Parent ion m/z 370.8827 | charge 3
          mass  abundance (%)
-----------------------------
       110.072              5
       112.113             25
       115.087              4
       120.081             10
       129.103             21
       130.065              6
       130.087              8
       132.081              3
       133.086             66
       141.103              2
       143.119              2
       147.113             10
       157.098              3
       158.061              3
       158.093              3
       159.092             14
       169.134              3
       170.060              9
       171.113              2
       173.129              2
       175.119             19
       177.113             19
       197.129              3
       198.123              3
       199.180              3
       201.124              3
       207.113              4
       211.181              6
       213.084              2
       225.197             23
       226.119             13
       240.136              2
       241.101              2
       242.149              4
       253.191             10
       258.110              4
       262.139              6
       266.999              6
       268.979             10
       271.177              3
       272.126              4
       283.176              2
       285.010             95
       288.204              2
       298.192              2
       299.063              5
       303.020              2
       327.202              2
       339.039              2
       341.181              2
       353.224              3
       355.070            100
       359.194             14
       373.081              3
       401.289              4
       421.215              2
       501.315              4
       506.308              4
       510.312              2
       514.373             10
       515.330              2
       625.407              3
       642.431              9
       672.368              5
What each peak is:
y(1) 147.113
y(2) 262.139
y(3) 359.194
y(6) 672.368
b(2) 253.191
b(4) 510.312
y(1)-H2O 129.103
y(1)-NH3 130.087
y(3)-H2O 341.181
y(7)-NH3^2+ 421.215
a(1) 112.113
a(2) 225.197
immonium W 159.092
Proposed peptide: [+26.0157]-LLWANKPDK 75%

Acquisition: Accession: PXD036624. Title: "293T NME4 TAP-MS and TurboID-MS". This sample is of Homo sapiens origin. Conditions of this sample: strain: HEK293T; material: cells; treatment: bait: NME4. Digest: trypsin. Peptides were fragmented with HCD and the spectra were recorded on Q Exactive HF.